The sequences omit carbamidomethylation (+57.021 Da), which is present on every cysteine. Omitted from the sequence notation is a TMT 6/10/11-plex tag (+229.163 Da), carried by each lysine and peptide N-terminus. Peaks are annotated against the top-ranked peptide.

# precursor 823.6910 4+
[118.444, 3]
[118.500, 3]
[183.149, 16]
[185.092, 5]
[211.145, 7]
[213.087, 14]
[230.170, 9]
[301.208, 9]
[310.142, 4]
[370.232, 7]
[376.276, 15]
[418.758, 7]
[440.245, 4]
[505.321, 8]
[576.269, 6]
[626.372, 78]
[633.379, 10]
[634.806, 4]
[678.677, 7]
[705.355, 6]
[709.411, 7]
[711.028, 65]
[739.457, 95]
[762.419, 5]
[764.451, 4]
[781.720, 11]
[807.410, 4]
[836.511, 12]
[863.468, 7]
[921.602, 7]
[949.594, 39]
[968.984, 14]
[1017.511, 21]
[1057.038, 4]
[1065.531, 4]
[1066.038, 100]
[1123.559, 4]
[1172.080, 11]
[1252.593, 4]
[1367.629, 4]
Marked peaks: 376.276 -> y1 +K; 505.321 -> y2 +E; 633.379 -> y3 +Q; 762.419 -> y4 +E; 863.468 -> y5 +T; 1123.559 -> y7 +ME; 1252.593 -> y8 +E; 1367.629 -> y9 +D; 968.984 -> y12^2 +PKD; 1017.511 -> y13^2 +P; 678.677 -> y13^3; 1066.038 -> y14^2 +P; 711.028 -> y14^3; 1172.080 -> y16^2 +PD; 781.720 -> y16^3; 301.208 -> b1 +A; 626.372 -> b4 +PLD; 739.457 -> b5 +I; 836.511 -> b6 +P; 949.594 -> b7 +I; 1057.038 -> y14-H2O^2; 921.602 -> a7; 183.149 -> internal PL-CO; 185.092 -> internal PD-CO; 211.145 -> internal PL; 213.087 -> internal PD; 310.142 -> internal PDP; 764.451 -> internal PPPKD; 230.170 -> tag ion
Candidate: APLDIPIPDPPPKDDEMETEQEK
Chance of being right: 99%
Alternatives: none in contention
Mods: only the fixed ones
Elemental formula: C137[13C]12H238N29[15N]3O48S
Theoretical neutral mass: 3290.7201 Da
Neutral mass: 3290.735 Da

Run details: Biological source: Rattus norvegicus. Experimental condition: material: adenohypophysis; multiplexed conditions: negative control and GnRH (gonadorelin) treated. Enzyme used for proteolysis: trypsin. Instrument used: Q Exactive HF. Fragmentation used: HCD.